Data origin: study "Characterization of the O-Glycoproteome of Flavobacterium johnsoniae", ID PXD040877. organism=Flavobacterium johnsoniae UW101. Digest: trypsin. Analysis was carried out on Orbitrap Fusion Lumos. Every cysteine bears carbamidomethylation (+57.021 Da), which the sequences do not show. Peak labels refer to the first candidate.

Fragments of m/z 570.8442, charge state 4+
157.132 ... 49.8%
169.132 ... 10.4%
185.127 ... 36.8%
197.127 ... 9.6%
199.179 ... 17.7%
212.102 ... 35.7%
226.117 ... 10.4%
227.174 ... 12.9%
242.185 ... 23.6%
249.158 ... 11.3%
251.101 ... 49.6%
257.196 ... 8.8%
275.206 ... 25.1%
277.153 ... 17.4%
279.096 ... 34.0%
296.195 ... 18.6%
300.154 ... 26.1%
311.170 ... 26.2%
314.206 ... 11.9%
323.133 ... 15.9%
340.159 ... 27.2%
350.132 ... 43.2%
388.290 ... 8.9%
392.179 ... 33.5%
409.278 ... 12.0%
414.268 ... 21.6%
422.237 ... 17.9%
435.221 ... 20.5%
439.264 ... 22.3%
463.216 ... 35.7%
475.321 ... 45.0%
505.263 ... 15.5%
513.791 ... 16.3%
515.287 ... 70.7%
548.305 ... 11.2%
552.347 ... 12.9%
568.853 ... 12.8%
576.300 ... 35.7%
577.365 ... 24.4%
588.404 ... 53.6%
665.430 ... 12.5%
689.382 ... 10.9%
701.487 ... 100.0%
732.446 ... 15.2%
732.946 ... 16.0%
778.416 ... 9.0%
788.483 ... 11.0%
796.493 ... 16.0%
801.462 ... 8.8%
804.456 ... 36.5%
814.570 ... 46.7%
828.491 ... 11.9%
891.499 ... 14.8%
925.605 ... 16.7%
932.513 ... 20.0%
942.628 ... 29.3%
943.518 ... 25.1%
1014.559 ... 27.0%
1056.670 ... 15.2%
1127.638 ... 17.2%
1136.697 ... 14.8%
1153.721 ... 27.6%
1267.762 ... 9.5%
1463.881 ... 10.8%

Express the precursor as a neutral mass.
Subtract 1.00728 from the m/z and multiply the result by 4: 2279.348 Da.

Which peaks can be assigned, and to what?
275.206 y2; 388.290 y3; 475.321 y4; 588.404 y5; 701.487 y6; 814.570 y7; 942.628 y8; 1056.670 y9; 1153.721 y10; 577.365 y10 2+; 1267.762 y11; 1463.881 y13; 732.446 y13 2+; 796.493 y14 2+; 185.127 b2; 300.154 b3; 463.216 b4; 576.300 b5; 689.382 b6; 1127.638 b10; 257.196 y2-H2O; 925.605 y8-NH3; 1136.697 y10-NH3; 568.853 y10-NH3 2+; 157.132 a2; 435.221 a4; 548.305 a5; 169.132 PV-CO internal; 197.127 PV internal; 199.179 LI-CO internal; 212.102 NP internal; 227.174 LI internal; 242.185 IK internal; 249.158 YL-CO internal; 251.101 DY-CO internal; 277.153 YL internal; 279.096 DY internal; 296.195 LLS-H2O internal; 311.170 PVN internal; 314.206 LLS internal; 340.159 PNQ internal; 350.132 ADY internal; 392.179 DYL internal; 439.264 KPVN internal; 505.263 DYLI internal; 732.946 y13 2+ iso1

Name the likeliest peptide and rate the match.
IADYLIKPVNPNQILLSLKK, probability 99%

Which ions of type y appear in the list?
y2, y3, y4, y5, y6, y7, y8, y9, y10, y11, y13 and y14.

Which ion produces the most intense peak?
The peak at m/z 701.487 comes from y6, that is, the last 6 residues (LLSLKK), charge 1+.

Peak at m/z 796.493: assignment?
At m/z 796.493: y14 2+, corresponding to the last 14 residues (KPVNPNQILLSLKK), charge 2+.